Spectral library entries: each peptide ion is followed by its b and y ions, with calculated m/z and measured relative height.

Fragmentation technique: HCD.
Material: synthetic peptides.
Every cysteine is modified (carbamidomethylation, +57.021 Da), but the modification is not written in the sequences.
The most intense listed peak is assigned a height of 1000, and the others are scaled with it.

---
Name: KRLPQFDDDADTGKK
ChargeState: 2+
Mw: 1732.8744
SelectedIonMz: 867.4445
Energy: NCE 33
mz_array: [433.277, 794.392, 1301.612, 803.397, 1115.548, 619.341, 1000.521, 849.395, 275.208, 885.494, 332.229, 285.203, 398.287, 147.113, 651.310, 734.368, 1336.602, 1459.681, 701.833, 623.399, 730.344, 548.304, 770.467, 558.278]
intensity_array: [1000, 734, 633, 532, 494, 354, 354, 342, 329, 316, 266, 253, 240, 215, 215, 215, 139, 139, 127, 114, 114, 101, 101, 89]
annotation: ["y4", "b14^2", "b11", "y14^2", "b9", "y6", "b8", "y8", "y2", "b7", "y3", "b2", "b3", "y1", "b11^2", "y7", "y12", "b13", "b12^2", "b5", "b13^2", "y5", "b6", "b9^2"]

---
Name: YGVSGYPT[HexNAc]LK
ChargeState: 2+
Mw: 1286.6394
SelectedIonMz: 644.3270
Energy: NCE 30
mz_array: [221.092, 968.494, 627.277, 320.160, 661.377, 1067.562, 260.197, 407.193, 464.214, 881.461, 534.285, 147.113, 724.330, 1124.583, 824.440]
intensity_array: [1000, 330, 250, 180, 160, 150, 140, 120, 110, 100, 80, 70, 60, 60, 20]
annotation: ["b2", "y7", "b6", "b3", "y4", "y8", "y2", "b4", "b5", "y6", "y8^2", "y1", "b7", "y9", "y5"]

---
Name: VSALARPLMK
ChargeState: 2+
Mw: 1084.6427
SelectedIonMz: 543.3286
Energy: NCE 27
mz_array: [493.794, 715.428, 899.549, 450.278, 939.544, 986.582, 147.113, 187.108, 828.512, 808.504, 258.145, 598.367, 278.153, 488.290, 644.391, 414.760, 371.229, 470.276, 442.266, 404.756, 348.214]
intensity_array: [1000, 520, 520, 490, 370, 370, 320, 300, 270, 220, 190, 190, 160, 160, 150, 110, 60, 40, 30, 20, 10]
annotation: ["y9^2", "y6", "y8", "y8^2", "b9", "y9", "y1", "b2", "y7", "b8", "b3", "b6", "y2", "y4", "y5", "y7^2", "b4", "b9^2", "b5", "b8^2", "b7^2"]

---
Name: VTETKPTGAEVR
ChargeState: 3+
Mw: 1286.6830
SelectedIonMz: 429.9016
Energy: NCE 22
mz_array: [594.815, 544.291, 729.389, 201.123, 479.769, 274.187, 429.246, 365.198, 531.289, 632.336, 403.230]
intensity_array: [1000, 530, 270, 160, 140, 60, 60, 30, 20, 20, 10]
annotation: ["y11^2", "y10^2", "y7", "b2", "y9^2", "y2", "y8^2", "y7^2", "y5", "y6", "y3"]

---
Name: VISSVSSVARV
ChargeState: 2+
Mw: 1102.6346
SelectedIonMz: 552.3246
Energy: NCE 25
mz_array: [891.489, 213.160, 618.357, 804.457, 300.192, 531.325, 717.425, 345.224, 493.785, 387.224, 444.293, 486.292, 446.248, 502.790, 274.187, 1004.573, 359.216, 573.324]
intensity_array: [1000, 630, 530, 140, 120, 120, 110, 70, 60, 50, 50, 50, 40, 40, 30, 30, 20, 10]
annotation: ["y9", "b2", "y6", "y8", "b3", "y5", "y7", "y3", "b10^2", "b4", "y4", "b5", "y9^2", "y10^2", "y2", "y10", "y7^2", "b6"]

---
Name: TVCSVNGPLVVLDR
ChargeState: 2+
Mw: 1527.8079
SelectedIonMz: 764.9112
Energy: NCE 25
mz_array: [982.568, 664.853, 868.525, 502.298, 1168.668, 811.504, 361.154, 403.230, 1081.636, 201.123, 1328.699, 290.146, 448.186, 661.297, 175.119, 547.254, 601.367, 718.319, 1027.524, 928.456, 1126.593]
intensity_array: [1000, 680, 550, 410, 350, 260, 250, 250, 220, 170, 170, 100, 100, 90, 80, 80, 60, 50, 50, 30, 30]
annotation: ["y9", "y12^2", "y8", "y4", "y11", "y7", "b3", "y3", "y10", "b2", "y12", "y2", "b4", "b6", "y1", "b5", "y5", "b7", "b10", "b9", "b11"]